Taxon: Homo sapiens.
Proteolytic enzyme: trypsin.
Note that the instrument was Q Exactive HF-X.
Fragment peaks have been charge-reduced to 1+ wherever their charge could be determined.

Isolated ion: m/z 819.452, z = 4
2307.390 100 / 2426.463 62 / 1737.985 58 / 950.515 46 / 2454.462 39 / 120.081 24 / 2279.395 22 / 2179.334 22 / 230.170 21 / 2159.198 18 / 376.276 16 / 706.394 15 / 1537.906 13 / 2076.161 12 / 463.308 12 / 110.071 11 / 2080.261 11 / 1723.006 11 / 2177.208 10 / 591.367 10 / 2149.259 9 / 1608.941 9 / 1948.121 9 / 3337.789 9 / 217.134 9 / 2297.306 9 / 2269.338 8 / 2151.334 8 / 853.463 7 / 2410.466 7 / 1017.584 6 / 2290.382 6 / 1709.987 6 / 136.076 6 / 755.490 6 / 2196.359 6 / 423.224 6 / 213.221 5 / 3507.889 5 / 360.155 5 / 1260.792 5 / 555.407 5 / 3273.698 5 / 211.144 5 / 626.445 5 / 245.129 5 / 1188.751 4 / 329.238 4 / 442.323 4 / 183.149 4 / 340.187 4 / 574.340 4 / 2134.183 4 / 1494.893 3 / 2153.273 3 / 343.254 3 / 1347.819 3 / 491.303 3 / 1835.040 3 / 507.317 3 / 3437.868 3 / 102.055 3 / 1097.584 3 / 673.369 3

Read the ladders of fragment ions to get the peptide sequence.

Neutral mass 3273.779 Da (precursor m/z 819.452, 4+).

y series, reading in from the C-terminus, initial value water plus a proton (19.018):
y1 376.276: +357.258 = K(+229.16)
y2 463.308: +87.032 = S
y3 591.367: +128.059 = Q
y4 706.394: +115.027 = D
y5 853.463: +147.069 = F
y6 950.515: +97.052 = P
y7 1097.584: +147.069 = F
Step from the final y ion to the whole peptide (MH+): 2177.20 = an unassigned stretch

b series, N-terminal residue first, counted from a proton (1.007):
b1 329.238: +328.231 = V with the terminal +229.16
b2 442.323: +113.085 = L/I
b3 555.407: +113.084 = L/I
b4 626.445: +71.038 = A
b5 755.490: +129.045 = E
b7 1017.584: +262.094 = a gap (could be D + F, or M + M, in either order)
b9 1537.906: +520.322 = a gap (could be K(+229.16) + Y, in either order)
b10 1608.941: +71.035 = A
b11 1737.985: +129.044 = E
b12 1835.040: +97.055 = P
b13 1948.121: +113.081 = L/I

b 1948.121 plus y 1097.584 differs from the neutral mass plus two protons by 230.09 = a gap (could be E + T, in either order)

What the steps support is [+229.1629]-VLLAE[262.094 Da][520.322 Da]AEPL[230.09 Da]FPFDQSK[+229.1629]; they leave the rest open. Each L may be isoleucine.

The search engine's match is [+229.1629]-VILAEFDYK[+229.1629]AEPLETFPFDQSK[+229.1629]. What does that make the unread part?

Gap 262.094 -> FD (262.095)
Gap 520.322 -> YK[+229.1629] (520.321)
Gap 230.09 -> ET (230.090)
Total: 3273.778 Da calculated, 3273.779 Da from the precursor.

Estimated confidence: very strong
Annotation: 102.055: imm. E, 120.081: imm. F, 136.076: imm. Y, 230.170: whole tag, 329.238: b1, 340.187: int. EPL, 360.155: int. PFD, 376.276: y1, 442.323: b2, 463.308: y2, 555.407: b3, 574.340: y3-NH3, 591.367: y3, 626.445: b4, 706.394: y4, 755.490: b5, 853.463: y5, 950.515: y6, 1017.584: b7, 1097.584: y7, 1537.906: b9, 1608.941: b10, 1709.987: a11, 1737.985: b11, 1835.040: b12, 1948.121: b13